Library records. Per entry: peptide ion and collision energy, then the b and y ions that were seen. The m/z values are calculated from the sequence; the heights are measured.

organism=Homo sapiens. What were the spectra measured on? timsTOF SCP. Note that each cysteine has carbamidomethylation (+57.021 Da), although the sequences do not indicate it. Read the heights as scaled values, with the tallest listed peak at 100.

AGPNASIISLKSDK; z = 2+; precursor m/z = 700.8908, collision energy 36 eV
262.140 42 y2
340.162 30 b4
349.172 61 y3
411.199 89 b5
477.267 58 y4
498.231 66 b6
590.351 58 y5
611.315 39 b7
677.383 100 y6
724.399 55 b8
790.467 74 y7
903.551 30 y8
924.515 34 b10
990.583 44 y9
1061.620 33 y10
1139.642 11 b12
1175.663 32 y11

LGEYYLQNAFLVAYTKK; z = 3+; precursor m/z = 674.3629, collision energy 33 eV
300.155 84 b3
411.758 62 y7²⁺
463.219 34 b4
485.292 85 y8²⁺
520.811 64 y9²⁺
539.319 72 y4
577.832 70 y10²⁺
610.356 38 y5
626.282 40 b5
641.861 100 y11²⁺
698.403 64 y12²⁺
709.424 73 y6
739.366 60 b6
779.935 83 y13²⁺
822.508 58 y7
861.467 55 y14²⁺
867.425 34 b7
954.499 87 y16²⁺
969.577 50 y8
1154.657 25 y10
1199.573 38 b10
1282.715 35 y11

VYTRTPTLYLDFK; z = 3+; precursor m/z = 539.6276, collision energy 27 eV
263.139 78 b2
294.181 100 y2
522.292 74 y4
677.872 58 y11²⁺
685.356 75 y5
759.404 83 y12²⁺
798.440 64 y6
819.436 40 b7
932.520 26 b8

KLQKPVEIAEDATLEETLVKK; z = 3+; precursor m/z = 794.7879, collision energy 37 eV
370.245 77 b3
374.276 62 y3
412.255 67 b7²⁺
468.797 100 b8²⁺
487.360 41 y4
498.340 37 b4
504.316 63 b9²⁺
530.816 66 y9²⁺
568.837 70 b10²⁺
588.408 68 y5
623.848 64 y11²⁺
626.351 80 b11²⁺
661.869 38 b12²⁺
712.393 41 b13²⁺
717.451 63 y6
723.888 97 y13²⁺
768.935 68 b14²⁺
823.504 45 b7
844.951 48 y15²⁺
846.493 85 y7
897.978 59 b16²⁺
936.588 33 b8
943.012 55 y17²⁺
948.502 76 b17²⁺
959.577 36 y8
1007.625 43 b9
1054.578 29 b19²⁺
1060.625 48 y9
1071.089 29 y19²⁺
1136.667 40 b10
1246.689 45 y11